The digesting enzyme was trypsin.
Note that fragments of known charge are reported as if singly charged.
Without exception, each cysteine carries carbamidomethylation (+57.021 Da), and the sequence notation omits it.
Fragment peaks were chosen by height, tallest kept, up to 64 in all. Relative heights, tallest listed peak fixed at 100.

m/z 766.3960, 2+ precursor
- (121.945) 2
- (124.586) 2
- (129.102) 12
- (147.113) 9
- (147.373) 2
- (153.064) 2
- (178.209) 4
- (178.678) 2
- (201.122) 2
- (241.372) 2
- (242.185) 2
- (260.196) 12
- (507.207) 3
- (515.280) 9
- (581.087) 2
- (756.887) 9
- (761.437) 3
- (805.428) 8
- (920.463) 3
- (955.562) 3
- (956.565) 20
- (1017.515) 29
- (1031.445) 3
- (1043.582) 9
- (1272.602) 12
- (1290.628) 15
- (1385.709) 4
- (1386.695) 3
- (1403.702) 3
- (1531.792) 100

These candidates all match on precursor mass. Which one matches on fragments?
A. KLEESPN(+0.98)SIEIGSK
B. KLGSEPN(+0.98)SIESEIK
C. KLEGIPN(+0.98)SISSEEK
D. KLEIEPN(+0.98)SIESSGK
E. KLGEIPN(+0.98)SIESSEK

B fits best.

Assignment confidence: near certain
Ions assigned:
129.10,y1-H2O+
147.11,y1+
242.19,b2+
260.20,y2+
515.28,b5+
805.43,y7+
920.46,y8+
1017.52,y9+
1272.60,b12+
1290.63,y12+
1403.70,y13+
1531.79,prec+